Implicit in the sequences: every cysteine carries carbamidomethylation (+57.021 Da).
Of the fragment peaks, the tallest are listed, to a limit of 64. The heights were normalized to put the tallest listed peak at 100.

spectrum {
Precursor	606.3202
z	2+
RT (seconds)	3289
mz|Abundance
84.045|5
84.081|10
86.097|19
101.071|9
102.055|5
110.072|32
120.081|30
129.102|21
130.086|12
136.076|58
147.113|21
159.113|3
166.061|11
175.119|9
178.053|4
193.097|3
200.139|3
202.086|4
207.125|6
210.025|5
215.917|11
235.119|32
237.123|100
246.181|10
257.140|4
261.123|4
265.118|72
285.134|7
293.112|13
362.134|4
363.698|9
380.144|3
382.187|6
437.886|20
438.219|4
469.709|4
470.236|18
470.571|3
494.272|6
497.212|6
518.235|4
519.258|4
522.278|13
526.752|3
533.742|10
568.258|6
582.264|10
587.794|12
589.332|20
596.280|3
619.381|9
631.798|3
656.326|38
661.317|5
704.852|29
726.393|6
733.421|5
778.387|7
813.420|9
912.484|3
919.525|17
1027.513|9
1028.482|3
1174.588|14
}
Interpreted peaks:
- y1, 147.113
- y2, 246.181
- y5, 619.381
- y6, 733.421
- y8, 919.525
- b2, 293.112
- b3, 380.144
- y1-H2O, 129.102
- y1-NH3, 130.086
- b3-H2O, 362.134
- a2, 265.118
- imm(E-H2O), 84.045
- imm(K-NH3), 84.081
- imm(L/I), 86.097
- imm(E), 102.055
- imm(Y), 136.076
Proposed peptide: YESVNPYIVK - 0.99
Mods: none
Mass error: +2.0 ppm
Bond coverage: 6 of 9
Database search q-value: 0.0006
Species: Mus musculus
Neutral mass: 1210.626 Da
Stretches of unproven order: Y1-E2, P6-I8
Looks chimeric with: TYFPHFDVSHGSAQVK/3 at m/z 607.30, with y6 589.332, y7 726.393, y8 813.420, y9 912.484, y10 1027.513, y11 1174.588

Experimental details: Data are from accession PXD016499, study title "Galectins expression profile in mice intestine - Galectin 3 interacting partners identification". The sample is from Mus musculus. Recorded for this sample: strain: C57BL/6; material: jejunum enterocytes. The proteins had been digested by trypsin. Peptide fragmentation: HCD.